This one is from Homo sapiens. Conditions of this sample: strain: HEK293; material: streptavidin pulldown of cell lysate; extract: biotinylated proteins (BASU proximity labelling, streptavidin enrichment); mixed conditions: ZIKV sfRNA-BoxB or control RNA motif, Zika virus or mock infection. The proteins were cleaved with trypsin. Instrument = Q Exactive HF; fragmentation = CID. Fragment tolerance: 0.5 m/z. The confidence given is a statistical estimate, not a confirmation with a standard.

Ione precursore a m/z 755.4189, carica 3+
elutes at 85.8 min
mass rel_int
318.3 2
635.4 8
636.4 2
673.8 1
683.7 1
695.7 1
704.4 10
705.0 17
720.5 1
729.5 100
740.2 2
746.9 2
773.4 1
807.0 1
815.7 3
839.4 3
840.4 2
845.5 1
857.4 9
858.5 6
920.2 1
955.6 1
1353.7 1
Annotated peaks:
635.4	y3 +PSK[+304.2071]
318.3	y3++
845.5	y5 +PL
704.4	y11++
740.2	y12++ +A
857.4	b10
815.7	b18++
839.4	b10-H2O
636.4	y3 M+1
840.4	b10-H2O M+1
858.5	b10 M+1
Top candidate: SPAVATSTAAPPPPSSPLPSK[+304.2071]
Reliability: 90%
Could also be: none
Modified residues: a TMTpro tag on K21
Calculated mass: 2263.2385 Da
Share of listed intensity explained: 27%
Bonds covered: 4 of 20
Species: Homo sapiens
Order not shown by the fragments: S1-A9, P11-S16, P17-L18, P19-K21